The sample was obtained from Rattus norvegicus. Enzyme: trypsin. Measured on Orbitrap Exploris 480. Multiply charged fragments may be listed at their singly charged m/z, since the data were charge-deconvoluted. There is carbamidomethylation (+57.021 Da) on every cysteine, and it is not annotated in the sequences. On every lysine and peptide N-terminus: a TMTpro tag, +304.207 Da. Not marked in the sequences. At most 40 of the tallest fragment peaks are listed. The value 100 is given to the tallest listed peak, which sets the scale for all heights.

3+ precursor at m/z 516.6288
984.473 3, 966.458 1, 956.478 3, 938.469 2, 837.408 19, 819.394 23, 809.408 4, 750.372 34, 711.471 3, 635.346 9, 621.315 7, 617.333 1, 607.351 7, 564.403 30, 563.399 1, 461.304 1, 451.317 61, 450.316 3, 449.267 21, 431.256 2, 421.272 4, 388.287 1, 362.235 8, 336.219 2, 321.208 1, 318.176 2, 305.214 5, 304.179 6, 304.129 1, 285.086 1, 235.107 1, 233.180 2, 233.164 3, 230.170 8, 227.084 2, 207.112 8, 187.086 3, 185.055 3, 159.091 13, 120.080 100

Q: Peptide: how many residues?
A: 8 residues long.

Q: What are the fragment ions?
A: 451.317 y1, 564.403 y2, 711.471 y3, 362.235 b1, 449.267 b2, 635.346 b3, 750.372 b4, 837.408 b5, 984.473 b6, 431.256 b2-H2O, 617.333 b3-H2O, 819.394 b5-H2O, 966.458 b6-H2O, 421.272 a2, 607.351 a3, 809.408 a5, 956.478 a6, 207.112 int. SF-CO, 235.107 int. SF, 120.080 imm F, 159.091 imm W, 305.214 intact tag

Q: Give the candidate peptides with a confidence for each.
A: GSWDSFLK
Probability: 99%

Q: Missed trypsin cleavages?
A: None present.